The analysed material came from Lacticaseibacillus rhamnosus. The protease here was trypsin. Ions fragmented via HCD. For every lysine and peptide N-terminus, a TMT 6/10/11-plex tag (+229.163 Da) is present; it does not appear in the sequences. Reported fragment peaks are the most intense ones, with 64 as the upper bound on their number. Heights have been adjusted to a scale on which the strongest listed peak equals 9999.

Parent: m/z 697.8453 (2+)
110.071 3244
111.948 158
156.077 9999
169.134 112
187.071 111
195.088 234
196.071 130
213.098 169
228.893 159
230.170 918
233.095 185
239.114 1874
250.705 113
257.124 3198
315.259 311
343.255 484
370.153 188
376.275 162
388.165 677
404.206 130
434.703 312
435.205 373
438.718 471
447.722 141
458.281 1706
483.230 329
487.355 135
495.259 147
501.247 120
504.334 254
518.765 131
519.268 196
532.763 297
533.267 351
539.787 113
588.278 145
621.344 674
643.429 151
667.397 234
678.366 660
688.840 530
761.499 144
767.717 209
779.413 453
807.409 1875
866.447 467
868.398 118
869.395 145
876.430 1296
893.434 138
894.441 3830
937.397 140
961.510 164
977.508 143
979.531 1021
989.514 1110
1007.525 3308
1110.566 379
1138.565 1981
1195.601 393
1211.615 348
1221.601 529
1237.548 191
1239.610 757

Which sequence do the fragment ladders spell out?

At charge 2+, a precursor m/z of 697.8453 gives a neutral mass of 1393.676 Da.

y series | from C-terminus | start H2O + H+ (19.018):
y1 156.077: +137.059 = H
y2 257.124: +101.047 = T
y3 388.165: +131.041 = M
y4 501.247: +113.082 = L/I
y5 588.278: +87.031 = S
Interval from the last y ion to the full peptide (MH+): 806.41 = a gap of unknown composition

The b series is read from the N-terminus and starts from a proton (1.007):
b1 343.255: +342.248 = L/I with the terminal +229.16
b2 458.281: +115.026 = D
b3 621.344: +163.063 = Y
b4 678.366: +57.022 = G
b5 807.409: +129.043 = E
b6 894.441: +87.032 = S
b7 1007.525: +113.084 = L/I
b8 1138.565: +131.040 = M
b9 1239.610: +101.045 = T
Between the last b ion and the whole peptide (MH+ - H2O): 137.06 = H

The matched sequence, LDYGESLMTH, has a theoretical mass of 1393.675 Da. The mass differences alone cannot distinguish L from I.

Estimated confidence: very strong, 99%
Labelled peaks: 156.077 y1, 894.441 b6, 1007.525 b7, 110.071 imm. H, 257.124 y2, 1138.565 b8, 807.409 b5, 239.114 y2-H2O, 458.281 b2, 876.430 b6-H2O, 989.514 b7-H2O, 979.531 a7, 230.170 cleaved tag, 1239.610 b9, 388.165 y3, 621.344 b3, 678.366 b4, 688.840 p-H2O^2, 1221.601 b9-H2O, 343.255 b1, 866.447 a6, 779.413 a5, 1110.566 a8, 1211.615 a9, 315.259 a1, 370.153 y3-H2O, 233.095 internal MT, 588.278 y5, 501.247 y4, 187.071 internal GE